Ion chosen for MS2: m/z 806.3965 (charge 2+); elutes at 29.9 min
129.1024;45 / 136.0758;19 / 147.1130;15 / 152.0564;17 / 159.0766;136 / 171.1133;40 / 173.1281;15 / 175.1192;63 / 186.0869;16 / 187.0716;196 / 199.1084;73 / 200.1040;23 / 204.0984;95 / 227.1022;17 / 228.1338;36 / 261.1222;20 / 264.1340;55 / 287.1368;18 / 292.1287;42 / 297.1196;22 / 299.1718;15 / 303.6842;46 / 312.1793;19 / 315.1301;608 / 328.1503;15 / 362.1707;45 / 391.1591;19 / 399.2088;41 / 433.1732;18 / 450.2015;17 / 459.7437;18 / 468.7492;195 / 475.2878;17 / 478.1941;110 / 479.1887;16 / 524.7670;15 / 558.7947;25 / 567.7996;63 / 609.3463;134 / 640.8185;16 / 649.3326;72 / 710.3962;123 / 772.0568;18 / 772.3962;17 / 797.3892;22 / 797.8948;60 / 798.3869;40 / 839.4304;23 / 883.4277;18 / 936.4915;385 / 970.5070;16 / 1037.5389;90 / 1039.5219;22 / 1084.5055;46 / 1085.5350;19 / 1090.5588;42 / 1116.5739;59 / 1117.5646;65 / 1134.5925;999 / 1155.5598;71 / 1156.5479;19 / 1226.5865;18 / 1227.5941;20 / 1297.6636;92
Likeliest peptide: DAQYPTPETPISHR
Conf.: 0.65
Lower-ranked matches: DAQYPTPETPLSHR, probability 0.30
The I/L forms fit the peaks equally well.
Measured neutral mass: 1610.778 Da
Assigned peaks for the leading candidate: 175.12 = y(1) +R; 312.18 = y(2) +H; 399.21 = y(3) +S; 609.35 = y(5) +PI; 710.40 = y(6) +T; 839.43 = y(7) +E; 936.49 = y(8) +P; 468.75 = y(8)^2; 1037.54 = y(9) +T; 1134.59 = y(10) +P; 567.80 = y(10)^2; 1297.66 = y(11) +Y; 649.33 = y(11)^2; 187.07 = b(2) +DA; 315.13 = b(3) +Q; 478.19 = b(4) +Y; 459.74 = y(8)-H2O^2; 1116.57 = y(10)-H2O; 1117.56 = y(10)-NH3; 558.79 = y(10)-H2O^2; 640.82 = y(11)-NH3^2; 297.12 = b(3)-H2O; 159.08 = a(2); 287.14 = a(3); 450.20 = a(4); 797.39 = prec-H2O^2; 171.11 = int. PT-CO; 199.11 = int. PT; 200.10 = int. AQ; 227.10 = int. PE; 261.12 = int. YP; 264.13 = int. QY-CO; 292.13 = int. QY; 328.15 = int. TPE; 362.17 = int. YPT; 136.08 = immonium Y

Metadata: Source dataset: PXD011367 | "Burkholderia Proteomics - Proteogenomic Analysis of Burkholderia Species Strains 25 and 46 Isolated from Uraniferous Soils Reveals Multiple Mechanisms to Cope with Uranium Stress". The analysed material came from Burkholderia sp. H5.7(2011). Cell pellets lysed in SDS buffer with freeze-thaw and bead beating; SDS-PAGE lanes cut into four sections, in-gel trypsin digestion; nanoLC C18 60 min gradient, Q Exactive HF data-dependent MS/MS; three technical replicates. Digestion protease: trypsin.